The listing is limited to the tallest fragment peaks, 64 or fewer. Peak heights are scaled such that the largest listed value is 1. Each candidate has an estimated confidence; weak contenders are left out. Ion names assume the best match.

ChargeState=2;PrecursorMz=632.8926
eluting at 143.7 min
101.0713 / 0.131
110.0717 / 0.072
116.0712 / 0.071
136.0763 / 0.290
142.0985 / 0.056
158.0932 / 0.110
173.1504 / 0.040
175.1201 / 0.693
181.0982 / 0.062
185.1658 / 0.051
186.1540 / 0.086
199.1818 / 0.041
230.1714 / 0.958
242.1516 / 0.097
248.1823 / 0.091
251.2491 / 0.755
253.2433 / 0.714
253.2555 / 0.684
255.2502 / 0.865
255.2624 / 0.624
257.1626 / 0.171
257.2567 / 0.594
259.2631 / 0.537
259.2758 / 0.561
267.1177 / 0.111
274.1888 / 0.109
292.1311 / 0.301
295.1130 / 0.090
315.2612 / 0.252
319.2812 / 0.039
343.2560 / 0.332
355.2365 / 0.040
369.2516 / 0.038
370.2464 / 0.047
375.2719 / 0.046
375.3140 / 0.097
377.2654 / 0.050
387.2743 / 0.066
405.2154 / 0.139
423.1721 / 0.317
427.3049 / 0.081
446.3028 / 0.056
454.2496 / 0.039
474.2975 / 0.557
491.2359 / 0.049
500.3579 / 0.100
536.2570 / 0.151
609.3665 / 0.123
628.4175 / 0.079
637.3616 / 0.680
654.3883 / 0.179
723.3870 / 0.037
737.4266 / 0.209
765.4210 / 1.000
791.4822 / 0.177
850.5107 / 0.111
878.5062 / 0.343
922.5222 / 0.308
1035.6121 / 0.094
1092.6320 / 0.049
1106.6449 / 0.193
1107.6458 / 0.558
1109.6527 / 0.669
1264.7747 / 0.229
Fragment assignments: 175.1201 y1 +R, 274.1888 y2 +V, 387.2743 y3 +I, 500.3579 y4 +L, 628.4175 y5 +Q, 791.4822 y6 +Y, 922.5222 y7 +M, 343.2560 b1 +[TMT6plex]-L, 474.2975 b2 +M, 637.3616 b3 +Y, 765.4210 b4 +Q, 878.5062 b5 +L, 158.0932 y1-NH3, 257.1626 y2-NH3, 370.2464 y3-NH3, 315.2612 a1, 446.3028 a2, 609.3665 a3, 737.4266 a4, 850.5107 a5, 1264.7747 p, 355.2365 QLI internal, 405.2154 YQL internal, 423.1721 MYQ internal, 536.2570 MYQL internal, 101.0713 Imm-Q, 136.0763 Imm-Y, 230.1714 whole tag
Leading candidate: [TMT6plex]-LMYQLIVR
Chance of being right: 0.99
Monoisotopic mass: 1263.7576 Da
Explained intensity: 47%
Backbone bonds with an ion: 7 of 7
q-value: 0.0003
Measured neutral mass: 1263.771 Da

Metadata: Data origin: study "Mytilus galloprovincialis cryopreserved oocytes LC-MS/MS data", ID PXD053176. Source organism: Mytilus galloprovincialis. Sample details: material: oocytes; multiplexed conditions: seawater control, DMSO 1.5 M, ethylene glycol 1.5 M, each cryoprotectant with flash freezing or monitored slow freezing; fraction: 8. The protein sample was treated with trypsin for digestion. Measurements were performed with LTQ Orbitrap Elite as the instrument.